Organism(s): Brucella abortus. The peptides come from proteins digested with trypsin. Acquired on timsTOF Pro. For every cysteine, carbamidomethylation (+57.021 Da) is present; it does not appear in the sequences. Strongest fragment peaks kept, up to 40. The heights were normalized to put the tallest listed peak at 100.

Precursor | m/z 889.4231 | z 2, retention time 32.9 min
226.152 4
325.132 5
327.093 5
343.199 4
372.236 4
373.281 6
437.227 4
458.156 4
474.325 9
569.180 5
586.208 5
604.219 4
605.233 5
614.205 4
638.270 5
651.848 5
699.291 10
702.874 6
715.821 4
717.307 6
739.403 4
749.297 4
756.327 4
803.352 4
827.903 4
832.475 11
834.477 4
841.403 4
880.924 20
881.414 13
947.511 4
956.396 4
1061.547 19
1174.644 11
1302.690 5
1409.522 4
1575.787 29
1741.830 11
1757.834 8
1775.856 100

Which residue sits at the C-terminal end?
The residue is lysine (K).

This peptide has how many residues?
Length: 17 residues.

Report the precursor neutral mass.
1776.832 Da; that is (m/z − 1.00728) times 2.

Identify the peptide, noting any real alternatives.
1. DSN[Deamidated]GTQLNDGDSVTLIK, probability 95%

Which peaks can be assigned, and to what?
mz,ion
343.199,internal-TQL
373.281,y3
458.156,b5-H2O
474.325,y4
586.208,b6-H2O
604.219,b6
651.848,y12^2+
699.291,b7-H2O
717.307,b7
832.475,y8
880.924,precursor-NH3^2+
947.511,y9
1061.547,y10
1174.644,y11
1302.690,y12
1575.787,y15

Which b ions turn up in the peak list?
b6 and b7.

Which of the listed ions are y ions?
y3, y4, y8, y9, y10, y11, y12 and y15.

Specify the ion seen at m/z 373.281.
Peak m/z 373.281 -> y3: the last 3 residues (LIK), charge 1+.